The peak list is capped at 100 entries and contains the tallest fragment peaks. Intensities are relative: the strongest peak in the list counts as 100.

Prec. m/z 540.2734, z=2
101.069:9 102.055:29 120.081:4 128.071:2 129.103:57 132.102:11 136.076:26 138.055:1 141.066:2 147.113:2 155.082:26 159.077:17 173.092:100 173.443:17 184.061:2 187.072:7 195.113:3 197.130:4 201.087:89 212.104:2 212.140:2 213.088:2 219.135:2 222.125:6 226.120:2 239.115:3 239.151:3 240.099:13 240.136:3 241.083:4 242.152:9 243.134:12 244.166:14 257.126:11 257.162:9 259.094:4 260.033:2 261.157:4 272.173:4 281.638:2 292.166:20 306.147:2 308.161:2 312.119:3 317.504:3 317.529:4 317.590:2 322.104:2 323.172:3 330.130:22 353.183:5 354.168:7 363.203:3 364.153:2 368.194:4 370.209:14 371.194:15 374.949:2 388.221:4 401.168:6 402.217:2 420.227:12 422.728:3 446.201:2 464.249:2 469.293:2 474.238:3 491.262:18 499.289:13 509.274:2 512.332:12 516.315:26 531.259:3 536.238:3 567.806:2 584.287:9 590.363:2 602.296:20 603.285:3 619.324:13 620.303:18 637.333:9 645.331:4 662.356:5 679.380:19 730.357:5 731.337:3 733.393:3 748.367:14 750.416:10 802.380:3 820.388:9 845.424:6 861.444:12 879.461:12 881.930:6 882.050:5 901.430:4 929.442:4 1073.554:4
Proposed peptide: AEEAYKQQI, 99%
Modifications: none
Error: +2.6 ppm
Explained intensity: 56%
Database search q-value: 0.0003
Taxon: Homo sapiens
Fragment matches: 102.055: imm E | 132.102: y1 | 136.076: imm Y | 173.092: a2 | 201.087: b2 | 241.083: int. EE-H2O | 242.152: y2-H2O | 243.134: y2-NH3 | 257.126: int. QQ | 257.162: int. KQ | 259.094: int. EE | 292.166: int. YK | 312.119: b3-H2O | 330.130: b3 | 363.203: int. AYK | 364.153: int. EAY | 370.209: y3-H2O | 371.194: y3-NH3 | 388.221: y3 | 401.168: b4 | 420.227: int. YKQ | 491.262: int. AYKQ | 499.289: y4-NH3 | 516.315: y4 | 662.356: y5-NH3 | 679.380: y5 | 733.393: y6-NH3 | 750.416: y6 | 802.380: b7-H2O | 820.388: b7 | 861.444: y7-H2O | 879.461: y7

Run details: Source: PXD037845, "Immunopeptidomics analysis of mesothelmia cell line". Biological source: Homo sapiens. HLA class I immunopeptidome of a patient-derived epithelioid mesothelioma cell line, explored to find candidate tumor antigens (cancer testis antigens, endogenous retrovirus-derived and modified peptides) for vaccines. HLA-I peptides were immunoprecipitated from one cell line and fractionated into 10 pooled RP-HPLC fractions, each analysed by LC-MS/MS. A protease was not used on the sample before the peptides were measured. The instrument in this experiment was Orbitrap Fusion.